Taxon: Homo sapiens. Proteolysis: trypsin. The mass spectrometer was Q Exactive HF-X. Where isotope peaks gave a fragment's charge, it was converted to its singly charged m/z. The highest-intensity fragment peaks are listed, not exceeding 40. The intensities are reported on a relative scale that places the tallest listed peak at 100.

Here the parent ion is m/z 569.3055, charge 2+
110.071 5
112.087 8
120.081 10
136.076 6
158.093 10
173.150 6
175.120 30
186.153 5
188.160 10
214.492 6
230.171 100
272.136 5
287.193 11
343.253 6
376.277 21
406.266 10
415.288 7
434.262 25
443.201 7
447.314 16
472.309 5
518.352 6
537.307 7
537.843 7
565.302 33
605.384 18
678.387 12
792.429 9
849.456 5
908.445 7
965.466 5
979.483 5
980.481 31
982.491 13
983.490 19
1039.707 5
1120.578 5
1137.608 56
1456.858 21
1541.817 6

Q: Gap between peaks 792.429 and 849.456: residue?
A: The peaks are 57.027 apart, matching glycine (G) with residue mass 57.021.

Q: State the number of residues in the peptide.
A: 8 residues long.

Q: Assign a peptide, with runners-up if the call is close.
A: (+229.16)-GFMINGNR
Probability correct: 0.99

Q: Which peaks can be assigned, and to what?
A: 230.171: whole tag, 1137.608: precursor, 565.302: b3, 175.120: y1, 434.262: b2, 678.387: b4, 287.193: b1, 120.081: imm(F), 158.093: y1-NH3, 406.266: a2, 792.429: b5, 112.087: imm(R-NH3), 537.307: a3, 443.201: y4-NH3, 272.136: y2-NH3, 849.456: b6

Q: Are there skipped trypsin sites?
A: No.

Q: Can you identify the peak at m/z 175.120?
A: Assignment for m/z 175.120: y1, i.e. the last residue (R), charge 1+.